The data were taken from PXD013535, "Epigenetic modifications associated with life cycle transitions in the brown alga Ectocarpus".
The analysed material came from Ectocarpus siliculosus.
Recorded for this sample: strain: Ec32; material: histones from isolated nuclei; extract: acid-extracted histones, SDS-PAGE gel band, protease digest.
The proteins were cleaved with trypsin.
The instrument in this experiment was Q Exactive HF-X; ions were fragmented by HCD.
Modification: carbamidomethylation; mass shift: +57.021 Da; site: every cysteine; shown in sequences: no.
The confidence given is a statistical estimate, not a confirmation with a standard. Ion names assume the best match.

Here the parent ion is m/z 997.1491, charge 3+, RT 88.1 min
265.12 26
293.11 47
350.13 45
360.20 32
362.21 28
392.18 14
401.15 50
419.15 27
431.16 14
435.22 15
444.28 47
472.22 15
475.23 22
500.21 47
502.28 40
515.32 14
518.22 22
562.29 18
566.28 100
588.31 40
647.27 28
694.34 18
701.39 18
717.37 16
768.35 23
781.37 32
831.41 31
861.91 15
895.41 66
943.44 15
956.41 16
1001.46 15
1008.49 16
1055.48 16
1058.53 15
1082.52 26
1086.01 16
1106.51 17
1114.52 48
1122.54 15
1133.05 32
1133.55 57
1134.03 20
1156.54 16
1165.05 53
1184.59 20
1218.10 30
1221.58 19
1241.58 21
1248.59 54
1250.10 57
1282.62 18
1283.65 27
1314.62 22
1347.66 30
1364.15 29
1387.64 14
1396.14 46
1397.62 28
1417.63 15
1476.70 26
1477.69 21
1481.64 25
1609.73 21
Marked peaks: no ion series assigned
Potential peptides: unassigned
Neutral mass: 2988.425 Da